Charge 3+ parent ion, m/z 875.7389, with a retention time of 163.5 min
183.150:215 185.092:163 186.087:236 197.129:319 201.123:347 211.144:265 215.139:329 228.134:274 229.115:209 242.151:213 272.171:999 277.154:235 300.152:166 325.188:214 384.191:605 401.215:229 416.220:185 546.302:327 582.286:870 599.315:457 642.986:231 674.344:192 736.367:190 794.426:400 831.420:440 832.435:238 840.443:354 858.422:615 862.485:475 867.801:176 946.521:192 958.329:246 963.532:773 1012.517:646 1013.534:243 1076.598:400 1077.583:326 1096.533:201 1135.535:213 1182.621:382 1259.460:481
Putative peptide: AHGFDDEDAWDIAGITAFFGLSNR (low)
Observed mass: 2624.195 Da
Labelled peaks:
| m/z | ion |
|---|---|
| 546.302 | y5 |
| 840.443 | y7 |
| 1012.517 | y9 |
| 1182.621 | y11 |
| 1259.460 | b11 |

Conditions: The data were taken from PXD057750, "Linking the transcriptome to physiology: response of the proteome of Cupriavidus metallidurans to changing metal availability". Taxon: Cupriavidus metallidurans CH34. Recorded for this sample: medium: Tris-buffered mineral salt medium with sodium gluconate. Digestion enzyme: trypsin. Mass spectrometer: Orbitrap Exploris 480. Fragmentation method: HCD.